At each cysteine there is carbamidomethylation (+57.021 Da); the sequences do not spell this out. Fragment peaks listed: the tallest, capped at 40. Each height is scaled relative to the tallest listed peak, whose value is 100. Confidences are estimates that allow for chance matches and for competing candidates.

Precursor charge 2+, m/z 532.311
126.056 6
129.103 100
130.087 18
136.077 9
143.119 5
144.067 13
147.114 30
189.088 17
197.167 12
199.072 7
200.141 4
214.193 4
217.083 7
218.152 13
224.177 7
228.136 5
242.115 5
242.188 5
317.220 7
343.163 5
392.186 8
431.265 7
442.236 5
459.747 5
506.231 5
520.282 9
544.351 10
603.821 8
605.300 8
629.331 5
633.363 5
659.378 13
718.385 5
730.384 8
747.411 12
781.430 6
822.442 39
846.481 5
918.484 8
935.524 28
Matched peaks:
| m/z | ion |
|---|---|
| 147.114 | y1 |
| 218.152 | y2 |
| 317.220 | y3 |
| 431.265 | y4 |
| 544.351 | y5 |
| 659.378 | y6 |
| 822.442 | y7 |
| 935.524 | y8 |
| 242.188 | b2 |
| 520.282 | b4 |
| 633.363 | b5 |
| 747.411 | b6 |
| 846.481 | b7 |
| 129.103 | y1-H2O |
| 130.087 | y1-NH3 |
| 200.141 | y2-H2O |
| 224.177 | b2-H2O |
| 730.384 | b6-NH3 |
| 214.193 | a2 |
| 228.136 | IN internal |
| 343.163 | DIN internal |
| 392.186 | LYD internal |
| 442.236 | DINV internal |
| 506.231 | YDIN internal |
| 136.077 | immonium Y |
Leading candidate: KLYDINVAK (99%)
PTMs: none
Elemental formula: C49H82N12O14
Calculated mass: 1062.6073 Da
Backbone bonds with an ion: 8 of 8
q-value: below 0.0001
Protein's organism: Trichoplusia ni
Precursor neutral mass: 1062.607 Da
Stretches of unproven order: none

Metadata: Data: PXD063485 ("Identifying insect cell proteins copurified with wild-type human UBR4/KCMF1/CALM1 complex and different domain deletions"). Sampled organism(s): Trichoplusia ni. Conditions of this sample: strain: High Five cells; material: purified recombinant human UBR4/KCMF1/CALM1 complex with copurified insect proteins; extract: HisTrap affinity and size-exclusion purification. For digestion, trypsin was used. Tandem mass spectra were obtained on Orbitrap Exploris 480 by means of HCD fragmentation.